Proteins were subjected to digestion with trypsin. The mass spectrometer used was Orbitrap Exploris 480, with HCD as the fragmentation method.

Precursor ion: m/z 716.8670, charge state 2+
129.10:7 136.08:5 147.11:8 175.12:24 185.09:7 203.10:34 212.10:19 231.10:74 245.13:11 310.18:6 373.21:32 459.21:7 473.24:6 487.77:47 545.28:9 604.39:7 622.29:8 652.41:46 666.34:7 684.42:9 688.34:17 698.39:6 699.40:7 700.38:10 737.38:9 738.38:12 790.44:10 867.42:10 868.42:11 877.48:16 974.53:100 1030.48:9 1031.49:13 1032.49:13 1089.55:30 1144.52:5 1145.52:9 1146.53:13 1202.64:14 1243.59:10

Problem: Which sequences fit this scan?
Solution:
1. TEIDPSGETLSKR | 99%

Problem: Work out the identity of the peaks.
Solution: 175.12 = y1+, 185.09 = int PS, 203.10 = a2+, 231.10 = b2+, 459.21 = b4+, 487.77 = y9++, 545.28 = y10++, 666.34 = y12++, 790.44 = y7+, 877.48 = y8+, 974.53 = y9+, 1089.55 = y10+, 1202.64 = y11+

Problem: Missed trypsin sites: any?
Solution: 1 left uncut: after K12.